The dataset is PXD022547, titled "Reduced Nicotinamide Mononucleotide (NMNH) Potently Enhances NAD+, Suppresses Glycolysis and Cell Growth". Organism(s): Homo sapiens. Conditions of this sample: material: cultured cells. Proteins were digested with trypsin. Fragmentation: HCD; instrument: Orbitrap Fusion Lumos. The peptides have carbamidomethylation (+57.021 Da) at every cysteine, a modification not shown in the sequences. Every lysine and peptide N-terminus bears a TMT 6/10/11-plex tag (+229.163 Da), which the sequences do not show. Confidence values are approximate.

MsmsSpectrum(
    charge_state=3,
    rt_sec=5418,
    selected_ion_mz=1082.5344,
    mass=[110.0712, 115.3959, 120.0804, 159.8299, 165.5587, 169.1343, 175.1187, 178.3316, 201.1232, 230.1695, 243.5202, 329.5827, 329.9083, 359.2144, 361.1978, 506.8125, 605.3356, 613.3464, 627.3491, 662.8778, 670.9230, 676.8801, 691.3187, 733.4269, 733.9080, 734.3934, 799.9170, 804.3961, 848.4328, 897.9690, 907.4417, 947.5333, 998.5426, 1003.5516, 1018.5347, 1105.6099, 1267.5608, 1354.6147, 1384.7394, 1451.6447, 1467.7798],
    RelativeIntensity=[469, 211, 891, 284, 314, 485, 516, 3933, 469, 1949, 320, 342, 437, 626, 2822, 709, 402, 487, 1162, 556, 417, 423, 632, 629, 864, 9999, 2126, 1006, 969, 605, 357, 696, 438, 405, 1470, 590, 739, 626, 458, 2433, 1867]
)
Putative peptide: RPLWESGPTVDMPVPSSFNDISQDWR
Match confidence: 0.99
Other possibilities: none found
Formula: C142[13C]4H218N37[15N]O44S
Matched intensity: 66%
Bond coverage: 13 of 25
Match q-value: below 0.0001
Source protein: Beta-glucuronidase (GUSB, P08236)
Measured neutral mass: 3244.581 Da
Order taken from the database: R1-S6, G7-T9, S17-D20, S22-D24
What each peak is: 175.12 y1, 361.20 y2, 691.32 y5, 804.40 y6, 1267.56 y10, 1354.61 y11, 1451.64 y12, 998.54 b6, 627.35 b9^2, 676.88 b10^2, 1467.78 b11, 734.39 b11^2, 799.92 b12^2, 848.43 b13^2, 897.97 b14^2, 201.12 internal TV, 120.08 immonium F, 230.17 cleaved tag